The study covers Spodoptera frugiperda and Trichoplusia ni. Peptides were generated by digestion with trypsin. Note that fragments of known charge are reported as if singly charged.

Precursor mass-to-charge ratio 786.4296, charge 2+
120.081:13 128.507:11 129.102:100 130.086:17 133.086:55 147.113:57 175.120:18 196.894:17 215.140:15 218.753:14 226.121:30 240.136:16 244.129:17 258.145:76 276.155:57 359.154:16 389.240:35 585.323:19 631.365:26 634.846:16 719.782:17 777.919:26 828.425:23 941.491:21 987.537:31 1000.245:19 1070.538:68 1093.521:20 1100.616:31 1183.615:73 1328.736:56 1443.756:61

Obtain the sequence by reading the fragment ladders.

The precursor m/z of 786.4296 at charge 2+ translates to a neutral mass of 1570.845 Da.

Take water plus a proton (19.018) as the start and read the y series from the C-terminus:
y1 147.113: +128.095 = K
y2 276.155: +129.042 = E
y3 389.240: +113.085 = L/I
y5 631.365: +242.125 = possibly E + L/I, or K + N
y ion 987.537: +356.172 = a gap (residues unknown)
y ion 1100.616: +113.079 = L/I
y ion 1328.736: +228.120 = possibly D + L/I, or E + V
y ion 1443.756: +115.020 = tentatively D
Remaining mass between the last y ion and MH+: 128.10 = K

Start at 1.007 (a proton) and follow the b series from the N-terminus:
b2 244.129: +243.122 = possibly D + K, or R + S
b3 359.154: +115.025 = D
b5 585.323: +226.169 = tentatively L/I + L/I
b ion 941.491: +356.168 = a gap (residues unknown)
b ion 1070.538: +129.047 = E
b ion 1183.615: +113.077 = L/I
Whole peptide (MH+, less water) minus the last b ion: 370.23 = a gap (residues unknown)

Joining the ladders at b 359.154 and y 1100.616: 113.09 = L/I

Putting the steps together: K[gap 115.020]DLL[gap 356.168]ELLEK. This is not a full sequence. Read L as L or I.

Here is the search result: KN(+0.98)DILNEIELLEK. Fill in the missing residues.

- N(+0.98): calculated 115.027, observed 115.020
- NEI: calculated 356.170, observed 356.168
Calculated mass 1570.845 Da; observed 1570.845 Da.

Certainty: 0.99
Peak identities: {"129.102": "y1-H2O", "130.086": "y1-NH3", "147.113": "y1", "226.121": "b2-H2O", "244.129": "b2", "258.145": "y2-H2O", "276.155": "y2", "359.154": "b3", "389.240": "y3", "585.323": "b5", "631.365": "y5", "777.919": "prec-NH3(2+)", "941.491": "b8", "987.537": "y8", "1070.538": "b9", "1100.616": "y9", "1183.615": "b10", "1328.736": "y11", "1443.756": "y12"}